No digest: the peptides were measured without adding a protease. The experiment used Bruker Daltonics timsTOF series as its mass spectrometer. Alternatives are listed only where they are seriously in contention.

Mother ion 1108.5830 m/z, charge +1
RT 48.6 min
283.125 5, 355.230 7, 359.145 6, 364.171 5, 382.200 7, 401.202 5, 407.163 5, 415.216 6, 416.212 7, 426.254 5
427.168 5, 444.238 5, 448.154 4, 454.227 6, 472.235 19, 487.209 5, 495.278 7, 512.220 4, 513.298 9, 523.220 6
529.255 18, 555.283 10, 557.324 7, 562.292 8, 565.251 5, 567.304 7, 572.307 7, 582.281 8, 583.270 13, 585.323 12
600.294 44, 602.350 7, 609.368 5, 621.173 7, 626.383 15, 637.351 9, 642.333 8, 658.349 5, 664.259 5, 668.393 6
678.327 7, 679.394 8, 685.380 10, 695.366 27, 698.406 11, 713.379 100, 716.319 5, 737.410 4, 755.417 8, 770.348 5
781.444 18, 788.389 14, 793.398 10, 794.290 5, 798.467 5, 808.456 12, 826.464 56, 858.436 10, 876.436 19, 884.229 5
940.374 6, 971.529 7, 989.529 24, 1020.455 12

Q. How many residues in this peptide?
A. Residue count: 10.

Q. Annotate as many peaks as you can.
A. 283.125 -> y2 +YT, 637.351 -> y5 +QLL, 359.145 -> b4, 472.235 -> b5 +L, 600.294 -> b6 +Q, 713.379 -> b7 +L, 826.464 -> b8 +L, 989.529 -> b9 +Y, 454.227 -> b5-H2O, 582.281 -> b6-H2O, 583.270 -> b6-NH3, 695.366 -> b7-H2O, 808.456 -> b8-H2O, 971.529 -> b9-H2O, 444.238 -> a5, 572.307 -> a6, 685.380 -> a7, 798.467 -> a8, 355.230 -> internal LQL, 401.202 -> internal ESAL

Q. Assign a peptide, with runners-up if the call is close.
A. AESALQLLYT, probability 99%

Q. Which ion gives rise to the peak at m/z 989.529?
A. You are looking at b9 at m/z 989.529, which corresponds to the first 9 residues (AESALQLLY), charge 1+.

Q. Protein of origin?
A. Talin-1 (TLN1, Q9Y490), residues 1769 to 1778.

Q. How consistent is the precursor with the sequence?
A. Using the theoretical m/z of 1108.5885, one obtains an error of -4.9 ppm.

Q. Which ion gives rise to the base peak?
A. m/z: 713.379 | Ion: b7 | Description: the first 7 residues (AESALQL), charge 1+